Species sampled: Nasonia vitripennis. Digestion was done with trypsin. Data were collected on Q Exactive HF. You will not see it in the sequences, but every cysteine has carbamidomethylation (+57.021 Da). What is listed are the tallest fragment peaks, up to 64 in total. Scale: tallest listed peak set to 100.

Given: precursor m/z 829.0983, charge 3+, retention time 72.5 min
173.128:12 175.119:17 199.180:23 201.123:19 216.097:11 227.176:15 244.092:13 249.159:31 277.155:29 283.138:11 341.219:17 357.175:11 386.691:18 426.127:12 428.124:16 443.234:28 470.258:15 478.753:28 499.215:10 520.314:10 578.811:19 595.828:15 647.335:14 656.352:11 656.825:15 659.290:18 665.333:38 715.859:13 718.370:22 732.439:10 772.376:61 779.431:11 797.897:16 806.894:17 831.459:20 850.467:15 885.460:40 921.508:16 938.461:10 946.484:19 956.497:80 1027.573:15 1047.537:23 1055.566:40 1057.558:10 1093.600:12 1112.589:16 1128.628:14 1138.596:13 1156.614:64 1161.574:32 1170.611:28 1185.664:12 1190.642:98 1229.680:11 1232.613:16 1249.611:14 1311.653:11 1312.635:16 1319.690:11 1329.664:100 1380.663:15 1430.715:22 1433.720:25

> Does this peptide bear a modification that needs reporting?
No, there is none to report.

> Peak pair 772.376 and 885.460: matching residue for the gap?
With a residue mass of 113.084, leucine or isoleucine (L/I) matches the gap of 113.084.

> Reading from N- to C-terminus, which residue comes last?
K = lysine.

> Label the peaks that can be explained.
173.128 is int. VT-CO, 199.180 is int. LI-CO, 201.123 is int. VT, 216.097 is int. NT, 227.176 is int. LI, 283.138 is int. PAN, 386.691 is b6++, 443.234 is b7++, 478.753 is b8++, 499.215 is int. PANTD, 578.811 is b10++, 647.335 is y6+, 656.825 is y13-NH3++, 659.290 is b5+, 665.333 is y13++, 715.859 is y14++, 718.370 is y7+, 772.376 is b6+, 831.459 is y8+, 885.460 is b7+, 946.484 is y9+, 956.497 is b8+, 1027.573 is a9+, 1047.537 is y10+, 1055.566 is b9+, 1138.596 is b10-H2O+, 1156.614 is b10+, 1161.574 is y11+, 1232.613 is y12+, 1311.653 is y13-H2O+, 1312.635 is y13-NH3+, 1329.664 is y13+, 1430.715 is y14+

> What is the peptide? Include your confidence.
- RDNCLILAVTPANTDLANSDALK: 99%

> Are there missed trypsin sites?
After R1; 1 in total.

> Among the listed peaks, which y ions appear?
y6, y7, y8, y9, y10, y11, y12, y13 and y14.

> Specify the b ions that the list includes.
b5, b6, b7, b8, b9 and b10.

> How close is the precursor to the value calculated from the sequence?
The theoretical value, m/z 829.0954, yields a relative error of +3.6 ppm.